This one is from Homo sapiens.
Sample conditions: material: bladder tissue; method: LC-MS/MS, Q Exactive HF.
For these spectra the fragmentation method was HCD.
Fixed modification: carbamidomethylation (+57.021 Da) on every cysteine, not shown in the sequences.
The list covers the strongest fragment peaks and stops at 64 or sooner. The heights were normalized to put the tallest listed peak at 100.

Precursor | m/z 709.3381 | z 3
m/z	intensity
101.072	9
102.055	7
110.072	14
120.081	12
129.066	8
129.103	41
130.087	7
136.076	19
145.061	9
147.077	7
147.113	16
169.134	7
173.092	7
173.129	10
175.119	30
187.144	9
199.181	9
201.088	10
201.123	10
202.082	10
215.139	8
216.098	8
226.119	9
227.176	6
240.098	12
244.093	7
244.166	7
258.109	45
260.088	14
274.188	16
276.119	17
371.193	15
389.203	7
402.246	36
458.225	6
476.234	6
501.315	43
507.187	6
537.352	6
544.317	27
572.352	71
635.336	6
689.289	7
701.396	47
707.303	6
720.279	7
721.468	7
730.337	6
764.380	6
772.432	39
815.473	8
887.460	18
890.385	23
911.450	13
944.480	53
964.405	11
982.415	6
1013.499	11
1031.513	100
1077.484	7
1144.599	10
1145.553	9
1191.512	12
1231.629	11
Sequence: SSTLSGSQM(ox)SLSGDAEAVQVR
Posterior probability: 99%
Mods: oxidation on M9
Monoisotopic mass: 2124.9957 Da
Precursor mass error: -1.5 ppm
Intensity explained: 70%
Source protein: Synaptotagmin-like protein 1 (SYTL1, Q8IYJ3)
Position in protein: 247-267
Precursor neutral mass: 2124.992 Da
Order not fixed by the main ion series: S1-T3, G6-M9
Ion assignments:
101.072	9	imm. Q
102.055	7	imm. E
110.072	14	n/a
120.081	12	n/a
129.066	8	n/a
129.103	41	n/a
130.087	7	n/a
136.076	19	n/a
145.061	9	internal SG
147.077	7	a2
147.113	16	n/a
169.134	7	n/a
173.092	7	internal AE-CO
173.129	10	internal LS-CO
175.119	30	y1
187.144	9	internal TL-CO
199.181	9	n/a
201.088	10	internal AE
201.123	10	internal LS
202.082	10	n/a
215.139	8	internal TL
216.098	8	internal SQ
226.119	9	n/a
227.176	6	n/a
240.098	12	n/a
244.093	7	internal GDA
244.166	7	n/a
258.109	45	b3-H2O
260.088	14	internal SGD
274.188	16	y2
276.119	17	b3
371.193	15	b4-H2O
389.203	7	b4
402.246	36	y3
458.225	6	b5-H2O
476.234	6	b5
501.315	43	y4
507.187	6	n/a
537.352	6	n/a
544.317	27	n/a
572.352	71	y5
635.336	6	n/a
689.289	7	n/a
701.396	47	y6
707.303	6	n/a
720.279	7	n/a
721.468	7	n/a
730.337	6	b8-H2O
764.380	6	n/a
772.432	39	y7
815.473	8	n/a
887.460	18	y8
890.385	23	n/a
911.450	13	n/a
944.480	53	y9
964.405	11	b10-H2O
982.415	6	b10
1013.499	11	y10-H2O
1031.513	100	y10
1077.484	7	b11-H2O
1144.599	10	y11
1145.553	9	n/a
1191.512	12	n/a
1231.629	11	y12